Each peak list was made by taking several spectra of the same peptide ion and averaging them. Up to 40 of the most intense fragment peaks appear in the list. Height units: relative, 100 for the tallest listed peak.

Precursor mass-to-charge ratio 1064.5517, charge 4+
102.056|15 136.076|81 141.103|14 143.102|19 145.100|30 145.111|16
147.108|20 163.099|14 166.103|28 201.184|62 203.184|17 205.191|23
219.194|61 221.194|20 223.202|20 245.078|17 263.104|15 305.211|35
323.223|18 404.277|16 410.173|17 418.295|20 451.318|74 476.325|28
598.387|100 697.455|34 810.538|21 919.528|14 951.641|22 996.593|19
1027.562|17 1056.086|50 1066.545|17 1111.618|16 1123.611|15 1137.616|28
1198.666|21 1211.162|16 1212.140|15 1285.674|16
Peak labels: 102.056 Imm-E, 136.076 Imm-Y, 245.078 int. DE, 263.104 int. FD, 305.211 whole tag, 410.173 int. FFD, 418.295 b1, 451.318 y1, 476.325 b3++, 598.387 y2, 697.455 y3, 810.538 y4, 919.528 b11++, 951.641 b3, 996.593 y6, 1027.562 b13++, 1056.086 b14++, 1111.618 y7, 1137.616 b15++, 1198.666 y8, 1211.162 b16++, 1285.674 y9
Ranking:
- (+304.21)-LTK(+304.21)PEQLTGFNSEGYFFDEASSSN(+0.98)GELVFK(+304.21) - 0.99
Elemental formula: C172[13C]21H292N43[15N]3O61
Monoisotopic mass: 4254.1777 Da
Explained intensity: 61%
Backbone bonds with an ion: 15 of 29
Order taken from the database: T2-K3, P4-N11, S12-E13, F17-S21, G25-E26

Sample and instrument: The sample analysed here came from Escherichia coli. The technique used to fragment the peptides was HCD.